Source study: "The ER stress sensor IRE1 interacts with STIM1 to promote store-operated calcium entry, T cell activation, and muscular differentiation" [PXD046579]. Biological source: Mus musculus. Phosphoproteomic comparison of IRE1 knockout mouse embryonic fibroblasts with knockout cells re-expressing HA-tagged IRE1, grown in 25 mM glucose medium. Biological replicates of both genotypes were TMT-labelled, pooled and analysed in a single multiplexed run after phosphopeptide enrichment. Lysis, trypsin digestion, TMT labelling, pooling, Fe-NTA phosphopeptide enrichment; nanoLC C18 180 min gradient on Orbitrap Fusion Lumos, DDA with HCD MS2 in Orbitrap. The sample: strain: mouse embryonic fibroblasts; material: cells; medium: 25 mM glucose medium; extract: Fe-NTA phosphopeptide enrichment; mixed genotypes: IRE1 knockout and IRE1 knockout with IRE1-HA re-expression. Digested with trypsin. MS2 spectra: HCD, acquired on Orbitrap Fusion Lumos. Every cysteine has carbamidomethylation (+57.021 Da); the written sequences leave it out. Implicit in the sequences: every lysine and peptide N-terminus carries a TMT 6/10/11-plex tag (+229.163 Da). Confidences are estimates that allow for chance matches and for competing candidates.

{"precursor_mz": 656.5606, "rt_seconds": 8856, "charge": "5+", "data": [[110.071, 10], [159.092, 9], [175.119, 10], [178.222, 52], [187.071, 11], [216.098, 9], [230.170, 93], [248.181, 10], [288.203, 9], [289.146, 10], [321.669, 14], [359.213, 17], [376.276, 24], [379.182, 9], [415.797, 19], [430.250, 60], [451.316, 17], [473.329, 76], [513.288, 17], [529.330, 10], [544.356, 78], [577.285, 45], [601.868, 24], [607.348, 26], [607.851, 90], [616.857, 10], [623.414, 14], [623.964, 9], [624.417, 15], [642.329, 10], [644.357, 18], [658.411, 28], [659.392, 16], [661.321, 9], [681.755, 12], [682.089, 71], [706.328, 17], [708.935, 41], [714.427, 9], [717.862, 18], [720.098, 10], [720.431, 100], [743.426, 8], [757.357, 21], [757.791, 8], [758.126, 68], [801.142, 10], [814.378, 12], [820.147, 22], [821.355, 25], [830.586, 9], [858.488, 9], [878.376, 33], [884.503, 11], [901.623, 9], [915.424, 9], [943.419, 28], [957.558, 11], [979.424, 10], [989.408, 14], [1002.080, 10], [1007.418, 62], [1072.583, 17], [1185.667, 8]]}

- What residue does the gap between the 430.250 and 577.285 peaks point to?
  The step is 147.035; methionine (M) with oxidation has residue mass 147.035 and matches it.

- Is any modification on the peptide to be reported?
  Yes, modified as follows: oxidation on M3.

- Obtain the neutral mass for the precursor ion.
  Neutral mass = 5 × (m/z − 1.00728) = 3277.767 Da.

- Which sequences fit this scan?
  EAM(+15.99)EDGEIDGNKVTLDWAKPK 0.99

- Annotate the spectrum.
  159.092  Imm-W
187.071  int GE
230.170  tag ion
359.213  b1
376.276  y1
415.797  y3(2+)
430.250  b2
451.316  y4(2+)
473.329  y2
513.288  b3-CH4SO
529.330  int GNK
544.356  y5(2+)
577.285  b3
601.868  y6(2+)
642.329  b4-CH4SO
644.357  int DGNK
658.411  y7(2+)
682.089  y12(3+)
706.328  b4
708.935  y8(2+)
720.431  y13(3+)
757.357  b5-CH4SO
758.126  y14(3+)
801.142  y15(3+)
814.378  b6-CH4SO
820.147  y16(3+)
821.355  b5
830.586  y3
858.488  y17(3+)
878.376  b6
901.623  y4
943.419  b7-CH4SO
979.424  a7
989.408  b7-H2O
1007.418  b7

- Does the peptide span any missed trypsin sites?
  Yes; the enzyme missed 1, after K12.

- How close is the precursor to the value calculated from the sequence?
  Against the calculated m/z of 656.5608, the error is -0.3 ppm.

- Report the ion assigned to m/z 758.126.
  The peak at m/z 758.126 is the ion y14(3+), which here means the last 14 residues (IDGNKVTLDWAKPK), charge 3+.

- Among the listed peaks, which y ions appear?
  y1, y2, y3, y4, y5, y6, y7, y8, y12, y13, y14, y15, y16 and y17.